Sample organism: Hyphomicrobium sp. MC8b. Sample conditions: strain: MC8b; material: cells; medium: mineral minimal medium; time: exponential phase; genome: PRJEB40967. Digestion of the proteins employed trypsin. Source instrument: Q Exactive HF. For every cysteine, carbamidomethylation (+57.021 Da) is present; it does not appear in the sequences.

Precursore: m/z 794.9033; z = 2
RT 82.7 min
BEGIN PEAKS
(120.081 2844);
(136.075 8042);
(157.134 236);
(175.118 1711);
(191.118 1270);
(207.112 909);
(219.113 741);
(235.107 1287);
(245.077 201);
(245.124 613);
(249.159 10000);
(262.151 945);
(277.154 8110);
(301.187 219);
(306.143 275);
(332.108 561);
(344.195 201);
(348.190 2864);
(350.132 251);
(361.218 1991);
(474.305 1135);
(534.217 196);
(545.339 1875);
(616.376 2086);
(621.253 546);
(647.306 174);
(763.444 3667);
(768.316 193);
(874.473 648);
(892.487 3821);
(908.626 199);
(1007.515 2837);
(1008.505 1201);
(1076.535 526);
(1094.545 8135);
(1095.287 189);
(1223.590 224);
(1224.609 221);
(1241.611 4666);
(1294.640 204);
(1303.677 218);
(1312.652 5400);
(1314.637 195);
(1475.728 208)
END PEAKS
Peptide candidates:
  LYAFSDEFAAIVSR [99%]
Mods: none
Calculated mass: 1587.7933 Da
Precursor error: -0.8 ppm
Share of listed intensity explained: 95%
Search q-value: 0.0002
Matched peaks: {"120.081": "Imm-F", "136.075": "Imm-Y", "175.118": "y1", "191.118": "internal AF-CO", "207.112": "internal YA-CO", "219.113": "internal AF", "235.107": "internal YA", "245.077": "internal DE", "245.124": "y2-NH3", "249.159": "a2", "262.151": "y2", "277.154": "b2", "306.143": "internal AFS", "332.108": "internal SDE", "344.195": "y3-NH3", "348.190": "b3", "350.132": "internal FSD", "361.218": "y3", "474.305": "y4", "545.339": "y5", "616.376": "y6", "763.444": "y7", "874.473": "y8-H2O", "892.487": "y8", "1007.515": "y9", "1076.535": "y10-H2O", "1094.545": "y10", "1241.611": "y11", "1294.640": "y12-H2O", "1312.652": "y12"}